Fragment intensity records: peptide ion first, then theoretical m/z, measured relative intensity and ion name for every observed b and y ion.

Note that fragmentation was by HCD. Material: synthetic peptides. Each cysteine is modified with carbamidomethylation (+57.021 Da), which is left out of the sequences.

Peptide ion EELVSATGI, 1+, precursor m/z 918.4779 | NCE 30
372.177(100) "b3"
259.092(82) "b2"
290.171(28) "y3"
471.245(14) "b4"
629.314(12) "b6"
448.240(9) "y5"
189.123(7) "y2"
558.277(7) "b5"

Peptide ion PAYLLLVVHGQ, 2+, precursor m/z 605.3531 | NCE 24
147.076(100) "y1"
652.378(63) "y6"
765.462(63) "y7"
558.329(52) "b5"
539.294(49) "y5"
1041.609(45) "y9"
332.160(44) "b3"
169.097(41) "b2"
445.245(38) "b4"
671.413(36) "b6"
878.546(35) "y8"
440.225(28) "y4"
341.157(24) "y3"
770.481(16) "b7"
1112.646(14) "y10"
503.808(13) "b9^2"
869.549(13) "b8"
532.319(10) "b10^2"
204.098(8) "y2"

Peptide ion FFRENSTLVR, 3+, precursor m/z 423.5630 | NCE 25
561.307(100) "y9^2"
387.271(56) "y3"
487.773(43) "y8^2"
488.319(30) "y4"
274.187(27) "y2"
694.331(12) "b5"
575.351(10) "y5"
175.119(9) "y1"
781.363(7) "b6"
391.185(5) "b6^2"
347.669(4) "b5^2"
882.410(4) "b7"
194.139(3) "y3^2"
244.663(3) "y4^2"
580.288(3) "b4"
295.144(2) "b2"
451.245(2) "b3"
288.179(1) "y5^2"
689.394(1) "y6"